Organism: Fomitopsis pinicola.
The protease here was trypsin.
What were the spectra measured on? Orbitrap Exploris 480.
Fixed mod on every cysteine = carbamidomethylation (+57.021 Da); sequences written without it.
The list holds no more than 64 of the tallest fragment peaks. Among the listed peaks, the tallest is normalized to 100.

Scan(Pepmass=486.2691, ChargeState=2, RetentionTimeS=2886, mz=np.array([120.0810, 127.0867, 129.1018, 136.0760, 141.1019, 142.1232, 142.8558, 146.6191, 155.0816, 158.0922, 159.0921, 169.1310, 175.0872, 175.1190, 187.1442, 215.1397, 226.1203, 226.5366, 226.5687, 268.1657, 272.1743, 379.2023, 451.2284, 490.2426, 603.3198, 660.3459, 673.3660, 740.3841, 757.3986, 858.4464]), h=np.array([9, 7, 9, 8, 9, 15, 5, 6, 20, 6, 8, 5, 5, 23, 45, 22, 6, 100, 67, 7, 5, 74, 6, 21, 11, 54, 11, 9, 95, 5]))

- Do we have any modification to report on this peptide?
  Modifications to report: none.

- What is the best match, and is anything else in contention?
  ITPGLWER
Match probability: 0.99

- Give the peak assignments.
  757.3986 y6, 379.2023 y6^2+, 660.3459 y5, 187.1442 a2, 175.1190 y1, 215.1397 b2, 490.2426 y3, 155.0816 int(PG), 603.3198 y4, 159.0921 immonium W, 127.0867 int(PG-CO), 268.1657 int(PGL), 158.0922 y1-NH3, 858.4464 y7

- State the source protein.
  Protein-serine/threonine kinase (FOMPIDRAFT_162408, S8E1W0, Fomitopsis schrenkii), residues 4 to 11.

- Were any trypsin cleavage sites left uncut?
  None present.